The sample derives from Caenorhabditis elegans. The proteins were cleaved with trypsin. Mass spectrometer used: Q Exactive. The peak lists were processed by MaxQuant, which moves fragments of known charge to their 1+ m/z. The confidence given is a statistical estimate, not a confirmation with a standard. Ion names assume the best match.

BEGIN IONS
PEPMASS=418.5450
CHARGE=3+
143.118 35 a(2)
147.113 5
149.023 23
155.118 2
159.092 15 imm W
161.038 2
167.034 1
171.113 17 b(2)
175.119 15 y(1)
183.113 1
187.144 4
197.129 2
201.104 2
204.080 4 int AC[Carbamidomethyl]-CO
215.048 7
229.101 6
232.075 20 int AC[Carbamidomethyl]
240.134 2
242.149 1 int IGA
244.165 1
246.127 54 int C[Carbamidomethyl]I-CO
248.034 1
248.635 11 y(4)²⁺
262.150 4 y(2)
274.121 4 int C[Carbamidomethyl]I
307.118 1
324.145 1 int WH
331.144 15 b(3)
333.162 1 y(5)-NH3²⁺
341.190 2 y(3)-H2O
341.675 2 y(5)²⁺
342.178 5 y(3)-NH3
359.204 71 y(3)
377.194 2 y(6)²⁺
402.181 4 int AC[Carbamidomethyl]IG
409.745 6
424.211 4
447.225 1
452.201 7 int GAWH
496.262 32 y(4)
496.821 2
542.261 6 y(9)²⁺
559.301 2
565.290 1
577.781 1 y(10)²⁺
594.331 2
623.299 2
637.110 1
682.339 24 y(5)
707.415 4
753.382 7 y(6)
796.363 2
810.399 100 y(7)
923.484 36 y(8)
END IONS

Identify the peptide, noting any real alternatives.
VAC[Carbamidomethyl]IGAWHPSR
Confidence: 99%
Alternative assignments: n/a

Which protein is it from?
Large ribosomal subunit protein uL3 (rpl-3, P50880), residues 251 to 261.

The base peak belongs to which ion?
Peak m/z 810.399 -> y(7): the last 7 residues (GAWHPSR), charge 1+.